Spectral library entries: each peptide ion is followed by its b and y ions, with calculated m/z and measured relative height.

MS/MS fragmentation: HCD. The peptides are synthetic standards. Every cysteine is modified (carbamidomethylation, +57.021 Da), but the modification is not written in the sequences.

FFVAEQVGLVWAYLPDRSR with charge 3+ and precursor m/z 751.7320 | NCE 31
175.119 | 7 [y1]; 209.630 | 1 [y3++]; 262.151 | 3 [y2]; 267.143 | 82 [y4++]
295.144 | 71 [b2]; 394.213 | 15 [b3]; 418.252 | 14 [y3]; 465.250 | 3 [b4]
489.262 | 2 [y8++]; 582.301 | 7 [y9++]; 630.332 | 4 [y5]; 631.836 | 6 [y10++]
688.378 | 5 [y11++]; 716.888 | 45 [y12++]; 722.351 | 2 [b6]; 743.416 | 3 [y6]
766.423 | 31 [y13++]; 821.419 | 4 [b7]; 830.452 | 35 [y14++]; 878.441 | 1 [b8]
894.973 | 44 [y15++]; 906.479 | 2 [y7]; 930.492 | 100 [y16++]; 977.516 | 2 [y8]
980.026 | 73 [y17++]; 1053.560 | 6 [y18++]; 1163.596 | 2 [y9]; 1262.664 | 1 [y10]

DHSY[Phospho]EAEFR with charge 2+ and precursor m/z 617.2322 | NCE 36
175.119 | 26 [y1]; 253.093 | 100 [b2]; 322.187 | 53 [y2]; 340.125 | 10 [b3]
451.230 | 6 [y3]; 522.267 | 19 [y4]; 559.719 | 20 [y8++]; 583.155 | 3 [b4]
651.310 | 13 [y5]; 712.197 | 4 [b5]; 783.234 | 4 [b6]; 894.339 | 24 [y6]
912.277 | 5 [b7]; 981.371 | 86 [y7]

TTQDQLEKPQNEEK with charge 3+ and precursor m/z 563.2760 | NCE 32
147.113 | 14 [y1]; 203.103 | 42 [b2]; 276.155 | 20 [y2]; 372.680 | 15 [y6++]
405.198 | 3 [y3]; 436.727 | 16 [y7++]; 446.188 | 3 [b4]; 501.249 | 10 [y8++]
519.241 | 10 [y4]; 557.791 | 22 [y9++]; 574.247 | 2 [b5]; 621.820 | 23 [y10++]
647.299 | 4 [y5]; 679.333 | 71 [y11++]; 687.331 | 1 [b6]; 743.363 | 72 [y12++]
744.352 | 100 [y6]; 793.886 | 25 [y13++]; 872.447 | 19 [y7]; 1001.490 | 16 [y8]
1114.574 | 9 [y9]; 1242.632 | 2 [y10]; 1357.659 | 2 [y11]

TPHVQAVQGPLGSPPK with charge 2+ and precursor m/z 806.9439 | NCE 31
147.113 | 3 [y1]; 199.108 | 2 [b2]; 244.166 | 13 [y2]; 336.167 | 18 [b3]
341.218 | 100 [y3]; 428.250 | 8 [y4]; 435.235 | 14 [b4]; 485.272 | 6 [y5]
563.294 | 5 [b5]; 634.331 | 7 [b6]; 695.409 | 7 [y7]; 707.894 | 95 [y14++]
733.399 | 10 [b7]; 752.430 | 22 [y8]; 756.420 | 12 [y15++]; 861.458 | 8 [b8]
880.489 | 15 [y9]; 918.479 | 6 [b9]; 979.557 | 15 [y10]; 1050.594 | 22 [y11]
1128.616 | 3 [b11]; 1178.653 | 38 [y12]; 1185.637 | 3 [b12]; 1272.670 | 9 [b13]
1277.721 | 14 [y13]; 1414.780 | 4 [y14]

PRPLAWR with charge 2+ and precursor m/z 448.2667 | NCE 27
175.119 | 39 [y1]; 254.161 | 62 [b2]; 321.690 | 3 [y5++]; 361.198 | 4 [y2]
399.740 | 6 [y6++]; 432.235 | 3 [y3]; 464.298 | 3 [b4]; 535.335 | 15 [b5]
642.372 | 100 [y5]; 721.414 | 25 [b6]

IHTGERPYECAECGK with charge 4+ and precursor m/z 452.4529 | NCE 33
147.113 | 24 [y1]; 204.134 | 40 [y2]; 247.107 | 2 [y4++]; 251.150 | 100 [b2]
347.685 | 8 [b6++]; 352.198 | 13 [b3]; 362.641 | 3 [y6++]; 364.165 | 62 [y3]
396.212 | 6 [b7++]; 477.743 | 34 [b8++]; 493.208 | 50 [y4]; 542.265 | 46 [b9++]
564.245 | 39 [y5]; 565.240 | 8 [y14+++]; 622.280 | 10 [b10++]; 694.363 | 3 [b6]
724.275 | 7 [y6]

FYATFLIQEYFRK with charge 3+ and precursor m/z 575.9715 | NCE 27
147.113 | 2 [y1]; 303.214 | 2 [y2]; 311.139 | 17 [b2]; 382.176 | 3 [b3]
435.727 | 2 [y6++]; 450.282 | 3 [y3]; 492.269 | 3 [y7++]; 548.811 | 6 [y8++]
613.346 | 6 [y4]; 622.345 | 13 [y9++]; 630.292 | 1 [b5]; 672.869 | 21 [y10++]
708.388 | 100 [y11++]; 742.388 | 9 [y5]; 743.376 | 5 [b6]; 789.919 | 24 [y12++]
870.447 | 18 [y6]; 983.531 | 11 [y7]; 984.519 | 6 [b8]; 1096.615 | 4 [y8]
1243.683 | 2 [y9]

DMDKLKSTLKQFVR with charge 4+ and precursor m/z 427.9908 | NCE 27
175.119 | 21 [y1]; 247.075 | 6 [b2]; 274.187 | 9 [y2]; 275.161 | 6 [y4++]
339.208 | 7 [y5++]; 362.102 | 4 [b3]; 369.561 | 4 [y9+++]; 395.750 | 8 [y6++]
421.256 | 29 [y3]; 446.274 | 6 [y7++]; 449.954 | 19 [y11+++]; 488.296 | 100 [y12+++]
489.790 | 33 [y8++]; 531.976 | 21 [y13+++]; 549.314 | 31 [y4]; 553.838 | 5 [y9++]
580.821 | 12 [b10++]; 603.281 | 5 [b5]; 610.380 | 12 [y10++]; 677.409 | 7 [y5]

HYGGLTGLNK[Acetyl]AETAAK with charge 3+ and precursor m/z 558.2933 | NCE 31
147.113 | 39 [y1]; 218.150 | 14 [y2]; 289.187 | 15 [y3]; 301.130 | 19 [b2]
380.714 | 7 [y7++]; 390.235 | 30 [y4]; 415.172 | 16 [b4]; 437.735 | 6 [y8++]
519.277 | 53 [y5]; 528.257 | 32 [b5]; 542.283 | 39 [b10++]; 590.314 | 100 [y6]
629.304 | 19 [b6]; 686.326 | 100 [b7]; 760.420 | 57 [y7]; 799.410 | 32 [b8]
874.463 | 61 [y8]; 913.453 | 18 [b9]; 1083.558 | 5 [b10]

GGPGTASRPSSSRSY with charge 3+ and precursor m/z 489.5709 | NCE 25
212.103 | 7 [b3]; 269.124 | 20 [b4]; 370.172 | 13 [b5]; 513.752 | 40 [y9++]
549.270 | 100 [y10++]; 599.794 | 73 [y11++]; 628.305 | 93 [y12++]; 676.831 | 27 [y13++]

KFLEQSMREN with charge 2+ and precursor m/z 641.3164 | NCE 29
133.061 | 6 [y1]; 262.103 | 2 [y2]; 276.171 | 29 [b2]; 389.255 | 22 [b3]
418.204 | 9 [y3]; 503.735 | 3 [y8++]; 510.768 | 9 [b8++]; 518.297 | 11 [b4]
549.245 | 11 [y4]; 575.290 | 17 [b9++]; 577.269 | 3 [y9++]; 636.277 | 38 [y5]
646.356 | 6 [b5]; 733.388 | 3 [b6]; 764.336 | 49 [y6]; 864.428 | 3 [b7]
893.378 | 65 [y7]; 1006.462 | 100 [y8]; 1153.531 | 71 [y9]

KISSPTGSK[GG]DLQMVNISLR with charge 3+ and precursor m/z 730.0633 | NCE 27
175.119 | 17 [y1]; 242.186 | 10 [b2]; 288.203 | 7 [y2]; 329.218 | 9 [b3]
375.235 | 28 [y3]; 416.250 | 17 [b4]; 488.319 | 11 [y4]; 537.310 | 5 [y9++]
558.288 | 12 [b10++]; 602.362 | 61 [y5]; 614.351 | 12 [b6]; 614.830 | 12 [b11++]
671.372 | 6 [b7]; 678.859 | 25 [b12++]; 701.430 | 66 [y6]; 744.380 | 15 [b13++]
758.404 | 9 [b8]; 759.409 | 7 [y12++]; 787.920 | 8 [y13++]; 793.914 | 9 [b14++]
832.471 | 100 [y7]; 850.935 | 6 [b15++]; 886.970 | 39 [y15++]; 930.486 | 12 [y16++]
960.530 | 65 [y8]; 974.002 | 32 [y17++]; 1000.542 | 5 [b9]; 1030.544 | 9 [y18++]
1073.614 | 18 [y9]; 1115.569 | 22 [b10]; 1188.641 | 21 [y10]; 1228.653 | 9 [b11]

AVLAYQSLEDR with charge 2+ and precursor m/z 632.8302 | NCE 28
171.113 | 69 [b2]; 175.119 | 13 [y1]; 284.197 | 72 [b3]; 290.146 | 10 [y2]
355.234 | 33 [b4]; 374.185 | 2 [y6++]; 419.188 | 8 [y3]; 455.717 | 17 [y7++]
491.235 | 2 [y8++]; 518.297 | 7 [b5]; 532.273 | 13 [y4]; 547.777 | 24 [y9++]
619.305 | 64 [y5]; 646.356 | 2 [b6]; 747.363 | 52 [y6]; 910.427 | 100 [y7]
981.464 | 89 [y8]; 1094.548 | 51 [y9]

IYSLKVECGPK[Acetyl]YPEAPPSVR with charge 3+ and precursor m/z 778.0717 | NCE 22
277.155 | 7 [b2]; 278.166 | 5 [y5++]; 364.187 | 1 [b3]; 426.732 | 69 [y8++]
477.271 | 1 [b4]; 508.264 | 16 [y9++]; 555.325 | 22 [y5]; 605.366 | 2 [b5]
626.362 | 10 [y6]; 641.843 | 8 [y11++]; 659.347 | 39 [b11++]; 670.354 | 6 [y12++]
704.434 | 3 [b6]; 740.879 | 30 [b12++]; 750.369 | 5 [y13++]; 755.405 | 5 [y7]
789.405 | 2 [b13++]; 833.477 | 4 [b7]; 852.457 | 100 [y8]; 853.927 | 3 [b14++]
864.425 | 2 [y15++]; 889.445 | 7 [b15++]; 928.472 | 2 [y16++]; 985.014 | 2 [y17++]
993.507 | 5 [b8]; 1015.521 | 15 [y9]; 1028.530 | 20 [y18++]; 1050.529 | 5 [b9]
1110.062 | 4 [y19++]; 1317.687 | 11 [b11]; 1480.750 | 20 [b12]